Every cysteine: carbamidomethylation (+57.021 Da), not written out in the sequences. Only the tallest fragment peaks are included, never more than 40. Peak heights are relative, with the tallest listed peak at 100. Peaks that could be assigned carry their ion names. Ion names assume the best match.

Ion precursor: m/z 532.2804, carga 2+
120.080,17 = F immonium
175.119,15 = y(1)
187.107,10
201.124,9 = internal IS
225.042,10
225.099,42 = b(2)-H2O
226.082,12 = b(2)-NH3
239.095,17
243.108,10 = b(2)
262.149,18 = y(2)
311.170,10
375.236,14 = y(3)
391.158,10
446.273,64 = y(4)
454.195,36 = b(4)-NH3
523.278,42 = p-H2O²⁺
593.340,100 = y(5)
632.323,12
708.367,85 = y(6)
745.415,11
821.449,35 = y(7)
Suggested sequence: QNIDFAISR (near certain, 99%)
Modifications: none | Elemental formula: C46H74N14O15 | Precursor error: +0.4 ppm | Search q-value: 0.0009 | Measured neutral mass: 1062.546 Da | Order not fixed by the main ion series: Q1-N2

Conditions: Experimental condition: organism: Medusavirus; material: purified virus particles; extract: whole virion proteins, tryptic digest; genome: AP018495. For digestion, trypsin was used. The instrument used was Q Exactive Plus.